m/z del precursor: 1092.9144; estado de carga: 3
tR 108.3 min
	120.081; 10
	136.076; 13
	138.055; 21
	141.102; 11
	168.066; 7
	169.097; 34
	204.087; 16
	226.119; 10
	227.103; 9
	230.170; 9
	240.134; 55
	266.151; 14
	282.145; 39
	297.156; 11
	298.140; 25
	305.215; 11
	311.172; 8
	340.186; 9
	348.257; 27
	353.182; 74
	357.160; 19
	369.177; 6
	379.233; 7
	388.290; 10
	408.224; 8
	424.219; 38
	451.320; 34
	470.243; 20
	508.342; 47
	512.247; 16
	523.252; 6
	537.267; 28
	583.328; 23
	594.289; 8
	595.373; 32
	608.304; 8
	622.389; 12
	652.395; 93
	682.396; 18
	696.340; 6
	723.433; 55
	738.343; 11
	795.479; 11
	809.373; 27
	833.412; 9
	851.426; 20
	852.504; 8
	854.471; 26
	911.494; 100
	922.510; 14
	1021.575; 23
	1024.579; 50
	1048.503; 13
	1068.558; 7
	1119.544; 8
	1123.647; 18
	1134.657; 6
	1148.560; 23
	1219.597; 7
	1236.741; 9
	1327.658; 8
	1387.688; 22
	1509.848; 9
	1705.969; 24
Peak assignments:
  451.32 y1
  508.34 y2
  595.37 y3
  652.40 y4
  723.43 y5
  854.47 y6
  911.49 y7
  1024.58 y8
  1123.65 y9
  1236.74 y10
  1509.85 y12
  1705.97 y14
  282.15 b3
  353.18 b4
  424.22 b5
  141.10 internal AP-CO
  169.10 internal AP
  226.12 internal PQ
  227.10 internal EP
  240.13 internal APA
  297.16 internal PQA
  298.14 internal PAE
  311.17 internal APAA
  340.19 internal PEL
  357.16 internal PVC[+57.0215]
  369.18 internal APAE
  408.22 internal PAAPA
  470.24 internal LPVC[+57.0215]
  512.25 internal PQASGA
  523.25 internal PAEPQ
  537.27 internal PAAPAE
  583.33 internal PVC[+57.0215]LL
  594.29 internal PAEPQA
  682.40 internal PVC[+57.0215]LLV
  696.34 internal PELPVC[+57.0215]
  305.22 whole tag
Proposed peptides:
1. [+42.0106]-AAPAAPAEPQASGAPELPVC[+57.0215]LLVLGMAGSGK[+304.2071], near certain, 99%
Modifications: acetylation on the N-terminus, carbamidomethylation on C20 and a TMTpro tag on K31 | Chemical formula: C138[13C]7H239N35[15N]2O44S2 | Calculated monoisotopic mass: 3275.7219 Da | Precursor error: -0.1 ppm | Share of listed intensity explained: 73% | Protein: GPN-loop GTPase (Gpn1, A0A8I6ATM7) | Protein positions: 2-32 | Taxon: Rattus norvegicus | Order not shown by the fragments: A1-P3, P6-L17, P18-V19, C20-L21

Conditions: The sample analysed here came from Rattus norvegicus. Sample details: material: hippocampus; time: young adult (8 weeks old at start); tmt mix: ethanol gavage and water gavage rats; fraction: 9. Cleaved with trypsin. Analysis was carried out on Q Exactive HF.